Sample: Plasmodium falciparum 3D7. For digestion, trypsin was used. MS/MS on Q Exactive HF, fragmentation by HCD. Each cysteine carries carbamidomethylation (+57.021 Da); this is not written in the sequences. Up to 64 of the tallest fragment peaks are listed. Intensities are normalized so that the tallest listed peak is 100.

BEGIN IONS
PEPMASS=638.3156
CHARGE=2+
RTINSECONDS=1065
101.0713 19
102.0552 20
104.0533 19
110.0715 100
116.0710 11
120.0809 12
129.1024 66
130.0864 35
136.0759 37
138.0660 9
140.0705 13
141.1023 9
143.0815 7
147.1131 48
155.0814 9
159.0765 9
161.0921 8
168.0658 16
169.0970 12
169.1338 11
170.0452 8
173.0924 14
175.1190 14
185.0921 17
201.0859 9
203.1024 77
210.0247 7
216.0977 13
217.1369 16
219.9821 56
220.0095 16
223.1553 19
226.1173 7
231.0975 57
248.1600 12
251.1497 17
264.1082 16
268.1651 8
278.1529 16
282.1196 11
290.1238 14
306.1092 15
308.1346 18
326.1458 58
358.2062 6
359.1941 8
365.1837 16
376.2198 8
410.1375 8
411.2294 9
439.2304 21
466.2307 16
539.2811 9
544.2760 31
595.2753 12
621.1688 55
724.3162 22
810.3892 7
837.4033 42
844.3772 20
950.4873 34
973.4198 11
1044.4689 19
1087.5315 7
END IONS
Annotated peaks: {"y1": 147.1131, "y2": 278.1529, "y3": 365.1837, "y4": 466.2307, "y5": 595.2753, "y6": 724.3162, "y7": 837.4033, "y8": 950.4873, "y9²⁺": 544.2760, "b3": 326.1458, "b4": 439.2304, "y1-H2O": 129.1024, "y1-NH3": 130.0864, "b3-H2O": 308.1346, "a2": 161.0921, "imm E": 102.0552, "imm M": 104.0533, "imm H": 110.0715}
Call: STHLLEETSMK
P(correct): 99%
Modifications: none | Elemental formula: C53H90N14O20S | Calculated mass: 1274.6177 Da | Share of listed intensity explained: 43% | From protein: P-type sodium-transporting ATPase4 (ATP4, A0A143ZZK9) | Species: Plasmodium falciparum | Measured neutral mass: 1274.617 Da